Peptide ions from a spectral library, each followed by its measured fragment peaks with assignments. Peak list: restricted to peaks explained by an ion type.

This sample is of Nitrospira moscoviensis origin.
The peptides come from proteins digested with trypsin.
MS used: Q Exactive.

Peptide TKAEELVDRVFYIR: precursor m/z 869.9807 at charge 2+
120.08=19 "imm. F";
136.08=30 "imm. Y";
158.09=12 "y_1-NH3";
175.12=100 "y_1";
230.15=19 "b_2";
288.20=10 "y_2";
301.19=10 "b_3";
590.84=15 "y_9^2";
598.33=9 "y_4";
655.37=18 "y_10^2";
697.40=17 "y_5";
755.41=21 "y_12^2";
853.51=30 "y_6";
861.47=17 "precursor-NH3^2";
886.45=15 "b_8";
951.52=15 "y_7-NH3";
1050.57=12 "y_8-NH3";
1163.65=10 "y_9-NH3";
1421.74=8 "y_11-NH3";
1451.76=8 "b_12";
1492.79=13 "y_12-NH3";
1493.80=13 "y_12-NH3 13C";
1536.84=15 "a_13";
1564.84=9 "b_13"
Probability: 99%

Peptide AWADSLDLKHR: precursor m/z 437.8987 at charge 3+
110.07=40 "imm. H";
159.08=17 "internal AD-CO";
159.09=45 "imm. W";
173.13=34 "internal SL-CO";
175.12=100 "y_1";
187.07=35 "internal AD";
201.12=19 "internal SL";
230.13=92 "a_2";
256.09=17 "internal ADS-H2O";
258.12=41 "b_2";
274.10=28 "internal ADS";
277.18=15 "y_4^2";
312.18=65 "y_2";
316.15=18 "internal DSL";
434.75=28 "y_7^2";
440.27=38 "y_3";
492.27=16 "y_8^2";
527.79=20 "y_9^2";
553.36=53 "y_4";
668.39=74 "y_5";
781.47=16 "y_6";
868.50=24 "y_7"
Probability: 99%

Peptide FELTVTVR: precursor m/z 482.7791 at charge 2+
72.08=19 "imm. V";
74.06=4 "imm. T";
84.05=5 "imm. E-H2O";
86.10=49 "imm. L/I";
102.06=9 "imm. E";
120.08=100 "imm. F";
158.09=4 "y_1-NH3";
173.13=4 "internal TV-CO";
175.12=20 "y_1";
187.14=3 "internal LT-CO";
197.13=3 "internal LT-H2O";
201.12=7 "internal TV";
215.14=5 "internal LT";
249.12=46 "a_2";
257.16=3 "y_2-NH3";
277.12=25 "b_2";
358.21=4 "y_3-NH3";
375.24=7 "y_3";
474.30=9 "y_4";
575.35=21 "y_5";
688.44=23 "y_6";
817.48=5 "y_7"
Probability: 99%

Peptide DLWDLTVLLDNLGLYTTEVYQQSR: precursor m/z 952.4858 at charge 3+
200.14=18 "internal NL-CO";
201.12=78 "a_2";
228.13=22 "internal NL";
229.12=40 "b_2";
262.15=25 "y_2";
285.16=20 "internal NLG";
302.11=42 "internal WD";
314.21=20 "internal LTV";
343.16=27 "internal LDN";
390.21=46 "y_3";
415.20=35 "b_3";
518.27=52 "y_4";
530.23=24 "b_4";
681.34=68 "y_5";
726.35=27 "b_6-H2O";
744.36=21 "b_6";
780.40=62 "y_6";
825.42=25 "b_7-H2O";
909.45=45 "y_7";
1010.49=72 "y_8";
1111.53=100 "y_9";
1274.61=75 "y_10";
1444.72=41 "y_12"
Probability: 99%

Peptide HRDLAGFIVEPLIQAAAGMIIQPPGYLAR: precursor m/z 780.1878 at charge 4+
242.15=10 "internal IQ";
324.23=5 "internal PLI";
326.17=5 "internal VEP";
339.20=5 "internal IQP";
387.22=15 "y_7^2";
399.21=13 "b_7^2";
455.75=5 "b_8^2";
569.81=8 "b_10^2";
579.33=5 "y_5";
618.34=5 "b_11^2";
674.88=6 "b_12^2";
676.38=20 "y_6";
731.42=9 "b_13^2";
756.42=9 "y_7-NH3";
773.43=100 "y_7";
797.41=12 "b_7";
830.96=9 "b_15^2";
831.47=13 "b_15^2 13C";
866.49=7 "b_16^2";
884.47=12 "y_8-NH3";
901.49=19 "y_8";
910.50=15 "b_8";
930.51=14 "b_18^2";
1009.56=9 "b_9";
1014.57=17 "y_9";
1138.60=26 "b_10"
Probability: 90%